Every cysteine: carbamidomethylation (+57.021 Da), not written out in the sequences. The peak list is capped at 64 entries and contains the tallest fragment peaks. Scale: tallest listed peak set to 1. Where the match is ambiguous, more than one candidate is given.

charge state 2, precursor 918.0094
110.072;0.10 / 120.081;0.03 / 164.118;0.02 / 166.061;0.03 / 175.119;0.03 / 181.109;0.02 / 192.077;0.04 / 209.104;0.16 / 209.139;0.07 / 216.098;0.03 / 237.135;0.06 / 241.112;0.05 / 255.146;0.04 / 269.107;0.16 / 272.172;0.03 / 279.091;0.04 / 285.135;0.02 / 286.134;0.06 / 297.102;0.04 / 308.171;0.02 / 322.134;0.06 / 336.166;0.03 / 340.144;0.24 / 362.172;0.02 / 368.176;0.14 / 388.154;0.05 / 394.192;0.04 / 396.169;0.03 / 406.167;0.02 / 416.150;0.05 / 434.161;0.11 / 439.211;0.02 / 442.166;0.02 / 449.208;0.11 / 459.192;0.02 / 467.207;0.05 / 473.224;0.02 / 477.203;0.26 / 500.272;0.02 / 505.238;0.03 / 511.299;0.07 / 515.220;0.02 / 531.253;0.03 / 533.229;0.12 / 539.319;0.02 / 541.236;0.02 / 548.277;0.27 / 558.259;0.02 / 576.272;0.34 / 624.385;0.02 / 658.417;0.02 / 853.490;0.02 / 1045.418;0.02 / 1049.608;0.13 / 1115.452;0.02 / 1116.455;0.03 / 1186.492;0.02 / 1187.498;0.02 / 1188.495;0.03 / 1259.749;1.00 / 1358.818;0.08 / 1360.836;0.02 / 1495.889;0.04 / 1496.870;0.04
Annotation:
175.12,y1 +R
272.17,y2 +P
511.30,y5 +PAA
624.39,y6 +L
853.49,y8 +TQ
1049.61,y10 +PV
1259.75,y12 +PL
1358.82,y13 +V
1495.89,y14 +H
209.10,b2 +AH
340.14,b3 +M
477.20,b4 +H
576.27,b5 +V
255.15,y2-17
322.13,b3-18
459.19,b4-18
558.26,b5-18
181.11,a2
449.21,a4
548.28,a5
209.14,HV-28 internal
237.14,HV internal
241.11,HM-28 internal
269.11,HM internal
368.18,MHV internal
406.17,HMH internal
505.24,HMHV internal
539.32,PVTQL internal
110.07,imm(H)
Peptide call: AHMHVPLPVTQLPAAPR
Certainty: firm, 99%
Close rivals: none close
Elemental formula: C83H135N25O20S; Share of listed intensity explained: 75%; Cleavages seen: 10 of 16; Protein match: Arylsulfatase G (ARSG, Q96EG1); Protein positions: 248-264; Neutral mass: 1834.004 Da

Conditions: This one is from Homo sapiens. The experiment used HCD for fragmentation.